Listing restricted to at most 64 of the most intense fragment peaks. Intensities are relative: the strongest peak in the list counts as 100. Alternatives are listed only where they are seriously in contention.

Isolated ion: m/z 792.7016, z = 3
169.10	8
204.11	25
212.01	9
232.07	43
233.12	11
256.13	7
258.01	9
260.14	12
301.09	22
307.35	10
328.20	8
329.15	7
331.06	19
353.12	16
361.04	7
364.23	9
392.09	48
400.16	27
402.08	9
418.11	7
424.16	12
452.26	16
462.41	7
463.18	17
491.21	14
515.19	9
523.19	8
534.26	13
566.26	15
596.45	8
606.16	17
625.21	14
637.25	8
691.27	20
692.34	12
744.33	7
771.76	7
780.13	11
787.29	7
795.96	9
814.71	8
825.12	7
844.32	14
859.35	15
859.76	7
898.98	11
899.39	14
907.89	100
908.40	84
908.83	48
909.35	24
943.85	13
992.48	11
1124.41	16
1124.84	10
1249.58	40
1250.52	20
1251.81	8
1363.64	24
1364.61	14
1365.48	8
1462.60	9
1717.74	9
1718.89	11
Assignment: C(+57.02)AC(+57.02)VAPPSAVNPC(+57.02)EGDFRLQK (near certain, 99%)
Formula: C99H158N30O32S3
Theoretical neutral mass: 2375.0821 Da
Explained intensity: 45%
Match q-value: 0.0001
Species: Mus musculus
Neutral mass: 2375.083 Da
Residues the ladder does not order: C1-A2, P7-A9, P12-C13, E14-D16, F17-K21
Matched peaks:
204.11 a2
232.07 b2
392.09 b3
463.18 a4
491.21 b4
534.26 a5
625.21 y10²⁺
691.27 y5
692.34 y5 M+1
859.35 y15²⁺
898.98 y16-H2O²⁺
907.89 y16²⁺
943.85 y17²⁺
992.48 y8
1249.58 y10
1250.52 y10 M+1
1363.64 y11
1364.61 y11 M+1
1462.60 y12
1717.74 y15
1718.89 y15 M+1

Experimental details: This one is from Mus musculus. Proteolytic enzyme: trypsin. MS2 resolution: low (0.5 m/z tolerance).